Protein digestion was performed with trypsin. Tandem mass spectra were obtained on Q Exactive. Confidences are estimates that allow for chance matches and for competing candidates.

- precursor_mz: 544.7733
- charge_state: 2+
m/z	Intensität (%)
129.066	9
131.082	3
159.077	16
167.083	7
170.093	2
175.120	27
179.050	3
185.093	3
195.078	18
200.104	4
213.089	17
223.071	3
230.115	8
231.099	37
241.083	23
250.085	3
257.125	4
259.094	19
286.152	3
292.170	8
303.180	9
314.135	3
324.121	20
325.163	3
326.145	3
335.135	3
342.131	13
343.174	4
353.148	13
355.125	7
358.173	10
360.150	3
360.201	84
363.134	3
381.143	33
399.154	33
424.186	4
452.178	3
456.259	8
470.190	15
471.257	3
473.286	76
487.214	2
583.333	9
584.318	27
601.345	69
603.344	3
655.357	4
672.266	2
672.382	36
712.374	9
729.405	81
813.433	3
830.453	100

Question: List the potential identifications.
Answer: EETGAQLGQR, 0.99

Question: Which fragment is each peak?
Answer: internal-GA (129.066) | internal-TG-CO (131.082) | internal-TG (159.077) | y1+ (175.120) | internal-AQ (200.104) | internal-TGA (230.115) | a2+ (231.099) | b2-H2O+ (241.083) | internal-GAQ (257.125) | b2+ (259.094) | y2-NH3+ (286.152) | y2+ (303.180) | b3-H2O+ (342.131) | y3-NH3+ (343.174) | internal-TGAQ (358.173) | y3+ (360.201) | b4-H2O+ (399.154) | y4-NH3+ (456.259) | b5-H2O+ (470.190) | y4+ (473.286) | y5-NH3+ (584.318) | y5+ (601.345) | y6-NH3+ (655.357) | y6+ (672.382) | y7-NH3+ (712.374) | y7+ (729.405) | y8-NH3+ (813.433) | y8+ (830.453)

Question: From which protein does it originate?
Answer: GDSL esterase/lipase At1g29660 (At1g29660, Q9C7N5), residues 117 to 126 (other genes whose proteins hold it: 2).

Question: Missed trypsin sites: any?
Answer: The peptide contains none.

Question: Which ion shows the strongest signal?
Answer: At m/z 830.453 the ion is y8+, which denotes the last 8 residues (TGAQLGQR), charge 1+.